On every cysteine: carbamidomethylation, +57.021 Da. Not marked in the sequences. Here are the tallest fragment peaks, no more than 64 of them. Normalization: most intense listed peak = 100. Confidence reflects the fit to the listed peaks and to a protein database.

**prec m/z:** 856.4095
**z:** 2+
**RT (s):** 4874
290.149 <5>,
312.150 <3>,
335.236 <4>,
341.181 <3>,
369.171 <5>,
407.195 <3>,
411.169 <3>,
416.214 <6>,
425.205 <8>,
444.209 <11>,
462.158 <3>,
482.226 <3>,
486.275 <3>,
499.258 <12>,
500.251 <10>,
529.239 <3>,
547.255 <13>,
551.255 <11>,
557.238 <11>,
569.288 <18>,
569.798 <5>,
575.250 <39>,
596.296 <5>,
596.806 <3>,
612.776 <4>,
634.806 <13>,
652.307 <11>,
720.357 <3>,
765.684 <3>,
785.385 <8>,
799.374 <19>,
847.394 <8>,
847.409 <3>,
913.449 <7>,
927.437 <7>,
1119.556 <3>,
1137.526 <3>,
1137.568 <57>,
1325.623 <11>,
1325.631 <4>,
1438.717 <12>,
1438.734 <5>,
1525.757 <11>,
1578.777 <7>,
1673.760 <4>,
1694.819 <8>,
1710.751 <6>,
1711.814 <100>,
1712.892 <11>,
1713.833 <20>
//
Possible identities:
1. GESLGMPLQFTNFRD [very strong]
PTMs: none | Chemical formula: C75H114N20O24S | Mass error: +0.5 ppm | Share of listed intensity explained: 71% | Cleavages seen: 11 of 14 | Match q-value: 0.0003 | Order not fixed by the main ion series: G1-E2, P7-L8, N12-F13
Identified fragments:
- 290.149: y2
- 551.255: y4
- 652.307: y5
- 799.374: y6
- 927.437: y7
- 1137.568: y9
- 569.288: y9^2+
- 634.806: y10^2+
- 1325.631: y11
- 1438.717: y12
- 1525.757: y13
- 444.209: b5
- 575.250: b6
- 785.385: b8
- 913.449: b9
- 1578.777: b14
- 1119.556: y9-H2O
- 369.171: b4-H2O
- 557.238: b6-H2O
- 416.214: a5
- 547.255: a6
- 847.409: p-H2O^2+
- 1711.814: p
- 486.275: int(PLQF)

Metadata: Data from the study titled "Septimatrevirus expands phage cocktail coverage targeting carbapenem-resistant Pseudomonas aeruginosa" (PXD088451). Proteins were subjected to digestion with trypsin. The instrument used was timsTOF HT.